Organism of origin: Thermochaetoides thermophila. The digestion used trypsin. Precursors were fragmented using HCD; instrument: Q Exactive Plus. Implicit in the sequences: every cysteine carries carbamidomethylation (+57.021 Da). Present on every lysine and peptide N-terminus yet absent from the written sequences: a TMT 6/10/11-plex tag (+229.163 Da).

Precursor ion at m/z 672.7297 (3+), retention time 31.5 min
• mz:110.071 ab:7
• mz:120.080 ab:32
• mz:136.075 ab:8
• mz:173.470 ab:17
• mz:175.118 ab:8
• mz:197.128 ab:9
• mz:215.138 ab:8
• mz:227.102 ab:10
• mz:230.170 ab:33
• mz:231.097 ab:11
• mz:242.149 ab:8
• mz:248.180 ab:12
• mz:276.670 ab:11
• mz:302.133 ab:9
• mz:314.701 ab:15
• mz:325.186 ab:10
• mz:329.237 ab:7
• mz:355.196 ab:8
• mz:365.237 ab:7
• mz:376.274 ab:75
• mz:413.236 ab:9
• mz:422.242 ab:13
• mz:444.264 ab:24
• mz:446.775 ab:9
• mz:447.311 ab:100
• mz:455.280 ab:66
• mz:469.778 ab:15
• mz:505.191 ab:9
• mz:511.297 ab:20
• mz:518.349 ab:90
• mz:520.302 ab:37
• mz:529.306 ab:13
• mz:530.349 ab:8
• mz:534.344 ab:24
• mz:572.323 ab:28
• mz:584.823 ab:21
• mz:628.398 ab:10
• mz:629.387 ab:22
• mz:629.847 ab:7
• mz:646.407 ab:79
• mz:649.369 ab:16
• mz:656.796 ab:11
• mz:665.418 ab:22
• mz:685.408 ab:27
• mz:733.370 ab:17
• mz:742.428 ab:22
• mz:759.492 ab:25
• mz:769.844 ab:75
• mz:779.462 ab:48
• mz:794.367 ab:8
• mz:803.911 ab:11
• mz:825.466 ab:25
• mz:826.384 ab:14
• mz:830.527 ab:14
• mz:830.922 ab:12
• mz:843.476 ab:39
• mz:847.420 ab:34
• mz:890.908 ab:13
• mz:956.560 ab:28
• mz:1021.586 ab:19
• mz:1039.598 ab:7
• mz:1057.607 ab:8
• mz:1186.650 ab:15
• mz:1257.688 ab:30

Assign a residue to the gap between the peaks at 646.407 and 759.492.
For a gap of 113.085, the match is leucine or isoleucine (L/I), with residue mass 113.084.

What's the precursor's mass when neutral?
2015.167 Da, from (m/z − 1.00728) × 3.

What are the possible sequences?
VN[Deamidated]QIGTLTEAIQAAK
How sure: 98%

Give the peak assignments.
197.128 -> TL-H2O internal | 215.138 -> TL internal | 230.170 -> cleaved tag | 231.097 -> TE internal | 242.149 -> QI internal | 302.133 -> TEA internal | 329.237 -> b_1 | 376.274 -> y_1 | 444.264 -> b_2 | 447.311 -> y_2 | 518.349 -> y_3 | 572.323 -> b_3 | 628.398 -> y_4-H2O | 629.387 -> y_4-NH3 | 646.407 -> y_4 | 685.408 -> b_4 | 742.428 -> b_5 | 759.492 -> y_5 | 825.466 -> b_6-H2O | 830.527 -> y_6 | 843.476 -> b_6 | 956.560 -> b_7 | 1039.598 -> b_8-H2O | 1057.607 -> b_8 | 1186.650 -> b_9 | 1257.688 -> b_10

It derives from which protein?
Enolase (CTHT_0067300, G0SGR6, Chaetomium thermophilum), residues 348 to 362.

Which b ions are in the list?
b1, b2, b3, b4, b5, b6, b7, b8, b9 and b10.

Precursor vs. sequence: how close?
A theoretical m/z of 672.7296 puts the error at +0.2 ppm.